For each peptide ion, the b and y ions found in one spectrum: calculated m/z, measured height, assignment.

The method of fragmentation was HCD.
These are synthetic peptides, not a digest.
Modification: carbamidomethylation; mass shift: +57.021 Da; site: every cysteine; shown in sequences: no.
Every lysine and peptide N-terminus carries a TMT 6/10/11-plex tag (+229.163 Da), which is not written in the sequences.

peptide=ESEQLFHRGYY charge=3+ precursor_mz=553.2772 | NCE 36
-----
* 182.081 120 (y1)
* 345.145 20 (y2)
* 348.167 120 (y5++)
* 359.213 170 (b1)
* 421.701 50 (y6++)
* 446.245 350 (b2)
* 478.243 20 (y7++)
* 558.267 190 (y4)
* 575.287 989 (b3)
* 628.833 50 (b8++)
* 657.344 60 (b9++)
* 695.326 689 (y5)
* 703.346 999 (b4)
* 738.875 30 (b10++)
* 816.430 240 (b5)
* 842.394 749 (y6)
* 955.478 230 (y7)
* 963.498 60 (b6)
* 1083.537 30 (y8)
* 1100.557 10 (b7)
-----

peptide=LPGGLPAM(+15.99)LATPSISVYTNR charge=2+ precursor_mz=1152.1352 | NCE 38
-----
* 175.119 110 (y1)
* 289.162 40 (y2)
* 343.254 999 (b1)
* 390.210 40 (y3)
* 440.307 30 (b2)
* 497.328 60 (b3)
* 553.273 70 (y4)
* 554.350 300 (b4)
* 652.341 40 (y5)
* 667.434 300 (b5)
* 739.373 80 (y6)
* 835.524 50 (b7)
* 852.457 30 (y7)
* 939.489 20 (y8)
* 981.012 10 (y19++)
* 982.559 20 (b8)
* 1036.542 340 (y9)
* 1137.590 110 (y10)
* 1166.681 10 (b10)
* 1208.627 120 (y11)
* 1267.728 20 (b11)
* 1321.711 70 (y12)
* 1636.836 20 (y15)
-----

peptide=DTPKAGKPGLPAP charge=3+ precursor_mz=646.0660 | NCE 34
-----
* 116.071 957 (y1)
* 187.108 250 (y2)
* 284.160 999 (y3)
* 345.197 916 (b1)
* 446.245 333 (b2)
* 450.781 125 (b4++)
* 486.300 167 (b5++)
* 514.811 42 (b6++)
* 693.440 708 (b7++)
* 745.977 208 (y11++)
* 770.477 458 (b9++)
* 796.500 458 (y12++)
* 827.019 916 (b10++)
* 911.064 167 (b12++)
* 965.598 42 (y8)
-----

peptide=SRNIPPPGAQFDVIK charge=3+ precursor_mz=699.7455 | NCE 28
-----
* 294.177 10 (b3++)
* 350.719 20 (b4++)
* 376.276 80 (y1)
* 399.245 50 (b5++)
* 447.772 70 (b6++)
* 489.360 80 (y2)
* 496.298 20 (b7++)
* 524.809 20 (b8++)
* 525.313 10 (y7++)
* 560.327 40 (b9++)
* 588.428 60 (y3)
* 624.357 120 (b10++)
* 650.877 40 (y10++)
* 697.891 50 (b11++)
* 699.403 999 (y11++)
* 703.455 70 (y4)
* 755.404 140 (b12++)
* 804.938 40 (b13++)
* 850.524 40 (y5)
* 861.480 20 (b14++)
* 1203.693 10 (y9)
-----

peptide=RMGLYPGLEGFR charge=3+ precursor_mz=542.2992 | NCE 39
-----
* 175.119 719 (y1)
* 193.639 110 (b1++)
* 259.160 20 (b2++)
* 287.670 130 (b3++)
* 322.187 50 (y2)
* 344.212 170 (b4++)
* 379.209 440 (y3)
* 386.271 50 (b1)
* 388.208 470 (y7++)
* 425.744 260 (b5++)
* 474.270 100 (b6++)
* 502.781 460 (b7++)
* 508.251 270 (y4)
* 559.323 180 (b8++)
* 574.333 80 (b3)
* 621.336 160 (y5)
* 623.844 260 (b9++)
* 652.355 230 (b10++)
* 678.357 599 (y6)
* 687.417 190 (b4)
* 775.410 999 (y7)
* 850.481 180 (b5)
* 938.473 60 (y8)
* 1004.555 90 (b7)
-----

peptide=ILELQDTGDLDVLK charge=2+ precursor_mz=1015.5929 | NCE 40
-----
* 343.254 819 (b1)
* 376.276 849 (y1)
* 456.338 470 (b2)
* 489.360 450 (y2)
* 585.381 999 (b3)
* 588.428 629 (y3)
* 698.465 360 (b4)
* 703.455 160 (y4)
* 816.539 260 (y5)
* 826.524 240 (b5)
* 931.566 40 (y6)
* 941.551 410 (b6)
* 988.588 120 (y7)
* 1042.598 60 (b7)
* 1089.635 220 (y8)
* 1204.662 120 (y9)
* 1214.647 220 (b9)
* 1327.731 40 (b10)
* 1332.721 60 (y10)
* 1442.758 180 (b11)
* 1445.805 50 (y11)
* 1541.826 50 (b12)
* 1574.848 30 (y12)
* 1687.932 40 (y13)
-----